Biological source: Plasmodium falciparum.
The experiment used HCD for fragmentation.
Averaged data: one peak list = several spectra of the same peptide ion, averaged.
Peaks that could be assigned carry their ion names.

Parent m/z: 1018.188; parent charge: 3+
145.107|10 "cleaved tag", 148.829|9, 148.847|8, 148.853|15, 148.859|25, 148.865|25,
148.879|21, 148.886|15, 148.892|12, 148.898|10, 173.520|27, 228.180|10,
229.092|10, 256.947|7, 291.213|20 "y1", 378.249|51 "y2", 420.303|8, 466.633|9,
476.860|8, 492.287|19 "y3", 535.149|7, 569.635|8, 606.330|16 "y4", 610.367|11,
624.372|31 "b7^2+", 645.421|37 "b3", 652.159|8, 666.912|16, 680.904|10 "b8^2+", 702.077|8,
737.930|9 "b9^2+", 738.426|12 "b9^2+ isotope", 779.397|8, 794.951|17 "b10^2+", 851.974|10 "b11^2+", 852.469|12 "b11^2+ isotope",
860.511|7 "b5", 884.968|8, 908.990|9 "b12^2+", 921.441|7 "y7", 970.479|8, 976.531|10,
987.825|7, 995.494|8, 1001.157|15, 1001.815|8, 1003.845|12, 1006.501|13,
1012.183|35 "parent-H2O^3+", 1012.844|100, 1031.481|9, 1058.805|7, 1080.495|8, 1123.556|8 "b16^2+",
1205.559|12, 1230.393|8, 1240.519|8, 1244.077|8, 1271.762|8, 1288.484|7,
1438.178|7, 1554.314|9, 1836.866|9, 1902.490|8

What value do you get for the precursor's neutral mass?
3051.542 Da, i.e. (m/z − 1.00728) × 3.

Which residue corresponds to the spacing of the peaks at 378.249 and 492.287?
Difference 114.038, in line with asparagine (N) (residue mass 114.043).

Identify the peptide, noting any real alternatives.
[iTRAQ4plex]-K[iTRAQ4plex]IDTNDK[iTRAQ4plex]INNNNSNNNSNNNSK[iTRAQ4plex] 99%

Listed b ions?
b3, b5, b7, b8, b9, b10, b11, b12 and b16.

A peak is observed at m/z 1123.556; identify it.
m/z 1123.556 corresponds to b16^2+, i.e. the first 16 residues (KIDTNDKINNNNSNNN), charge 2+.

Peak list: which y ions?
y1, y2, y3, y4 and y7.